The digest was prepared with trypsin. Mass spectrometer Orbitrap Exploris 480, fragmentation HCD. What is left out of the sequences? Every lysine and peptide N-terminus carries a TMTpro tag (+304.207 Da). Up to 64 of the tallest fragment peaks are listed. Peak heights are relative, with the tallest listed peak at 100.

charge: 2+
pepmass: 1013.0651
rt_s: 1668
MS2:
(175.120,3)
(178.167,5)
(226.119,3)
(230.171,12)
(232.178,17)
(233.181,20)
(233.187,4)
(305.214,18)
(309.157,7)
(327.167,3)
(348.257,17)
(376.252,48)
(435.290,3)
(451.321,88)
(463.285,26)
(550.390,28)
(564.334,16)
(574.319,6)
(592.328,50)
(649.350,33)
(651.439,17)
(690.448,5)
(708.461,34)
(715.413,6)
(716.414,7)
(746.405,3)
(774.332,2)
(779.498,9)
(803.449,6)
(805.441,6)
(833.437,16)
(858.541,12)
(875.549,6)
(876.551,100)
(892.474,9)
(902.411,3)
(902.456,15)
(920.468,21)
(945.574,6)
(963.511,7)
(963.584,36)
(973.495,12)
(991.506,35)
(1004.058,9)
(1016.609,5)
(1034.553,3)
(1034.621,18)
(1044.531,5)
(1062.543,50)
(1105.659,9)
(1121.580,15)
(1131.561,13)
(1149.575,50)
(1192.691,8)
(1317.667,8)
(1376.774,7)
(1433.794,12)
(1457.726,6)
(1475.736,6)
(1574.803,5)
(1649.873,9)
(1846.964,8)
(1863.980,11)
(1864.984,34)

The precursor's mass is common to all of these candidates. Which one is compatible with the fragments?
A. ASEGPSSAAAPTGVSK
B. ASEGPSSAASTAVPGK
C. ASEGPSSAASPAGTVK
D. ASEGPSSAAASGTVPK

C, ASEGPSSAASPAGTVK. In terms of matched b and y ions, the counts are 18 for A, 20 for B, 26 for C and 18 for D.

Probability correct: 99%
Peaks accounted for: 451.321 y1 +K | 550.390 y2 +V | 651.439 y3 +T | 708.461 y4 +G | 779.498 y5 +A | 876.551 y6 +P | 963.584 y7 +S | 1034.621 y8 +A | 1105.659 y9 +A | 1192.691 y10 +S | 1376.774 y12 +PS | 1433.794 y13 +G | 1649.873 y15 +SE | 376.252 b1 +A | 463.285 b2 +S | 592.328 b3 +E | 649.350 b4 +G | 746.405 b5 +P | 833.437 b6 +S | 920.468 b7 +S | 991.506 b8 +A | 1062.543 b9 +A | 1149.575 b10 +S | 1317.667 b12 +PA | 1475.736 b14 +GT | 1574.803 b15 +V | 690.448 y4-H2O | 858.541 y6-H2O | 945.574 y7-H2O | 1016.609 y8-H2O | 574.319 b3-H2O | 902.456 b7-H2O | 973.495 b8-H2O | 1044.531 b9-H2O | 1131.561 b10-H2O | 1457.726 b14-H2O | 348.257 a1 | 435.290 a2 | 564.334 a3 | 805.441 a6 | 892.474 a7 | 963.511 a8 | 1034.553 a9 | 1121.580 a10 | 1004.058 p-H2O²⁺ | 226.119 int PAG | 327.167 int AASP | 305.214 cleaved tag